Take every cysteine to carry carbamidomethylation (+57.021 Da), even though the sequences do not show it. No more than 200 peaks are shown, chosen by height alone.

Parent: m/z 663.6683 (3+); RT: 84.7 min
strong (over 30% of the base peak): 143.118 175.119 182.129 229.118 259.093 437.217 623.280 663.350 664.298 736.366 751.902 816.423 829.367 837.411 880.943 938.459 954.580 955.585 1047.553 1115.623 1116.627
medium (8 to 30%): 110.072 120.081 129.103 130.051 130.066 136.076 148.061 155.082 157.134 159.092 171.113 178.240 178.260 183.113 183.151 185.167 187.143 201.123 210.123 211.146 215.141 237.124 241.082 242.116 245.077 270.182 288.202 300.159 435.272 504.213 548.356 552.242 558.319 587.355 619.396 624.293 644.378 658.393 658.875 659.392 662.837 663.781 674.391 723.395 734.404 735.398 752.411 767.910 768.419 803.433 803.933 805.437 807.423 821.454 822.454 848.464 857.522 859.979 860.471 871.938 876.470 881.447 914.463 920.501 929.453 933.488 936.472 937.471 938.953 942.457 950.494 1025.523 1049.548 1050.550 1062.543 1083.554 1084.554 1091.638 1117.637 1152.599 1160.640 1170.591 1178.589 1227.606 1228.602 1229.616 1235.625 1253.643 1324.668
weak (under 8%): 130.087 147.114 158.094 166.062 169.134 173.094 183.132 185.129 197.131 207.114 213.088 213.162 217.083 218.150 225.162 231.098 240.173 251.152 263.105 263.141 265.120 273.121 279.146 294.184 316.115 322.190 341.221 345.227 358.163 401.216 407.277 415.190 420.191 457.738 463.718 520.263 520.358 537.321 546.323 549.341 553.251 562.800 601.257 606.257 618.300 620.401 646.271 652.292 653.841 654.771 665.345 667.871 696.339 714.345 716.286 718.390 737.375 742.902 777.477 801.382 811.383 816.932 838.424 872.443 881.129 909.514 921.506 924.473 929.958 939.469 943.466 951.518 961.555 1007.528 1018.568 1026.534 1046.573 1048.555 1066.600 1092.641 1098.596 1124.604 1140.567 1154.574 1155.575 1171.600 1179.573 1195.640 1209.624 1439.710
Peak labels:
175.119 y1
437.217 y3
552.242 y4
623.280 y5
736.366 y6
837.411 y7
950.494 y8
1047.553 y9
1160.640 y10
658.875 y11(2+)
723.395 y12(2+)
751.902 y13(2+)
816.423 y14(2+)
880.943 y15(2+)
938.459 y16(2+)
229.118 b2
358.163 b3
829.367 b7
415.190 b7(2+)
942.457 b8
520.263 b9(2+)
1152.599 b10
1253.643 b11
158.094 y1-17
273.121 y2-17
420.191 y3-17
606.257 y5-17
742.902 y13-18(2+)
807.423 y14-18(2+)
871.938 y15-18(2+)
929.453 y16-18(2+)
1235.625 b11-18
201.123 a2
914.463 a8
1124.604 a10
157.134 int. IA-28
183.151 int. IP-28
185.129 int. IA
187.143 int. LT-28
197.131 int. LT-18
211.146 int. IP
215.141 int. LT
217.083 int. DE-28
231.098 int. EE-28
241.082 int. EE-18
245.077 int. DE
259.093 int. EE
263.105 int. DF
300.159 int. IAD
316.115 int. EEG
120.081 immonium F
553.251 y4+i
737.375 y6+i
752.411 y13(2+)+i
816.932 y14(2+)+i
872.443 y15-18(2+)+i
881.447 y15(2+)+i
929.958 y16-18(2+)+i
938.953 y16(2+)+i
943.466 b8+i
1048.555 y9+i
Putative peptide: LDEEGERIPLTIADFDR
Estimated probability: 99%
Modifications: none
Mass error: -1.0 ppm
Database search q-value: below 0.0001
Observed mass: 1987.983 Da

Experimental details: Species sampled: Moorella thermoacetica ATCC 39073. Digestion enzyme: trypsin. Fragmentation by HCD; spectra measured on Orbitrap Fusion Lumos.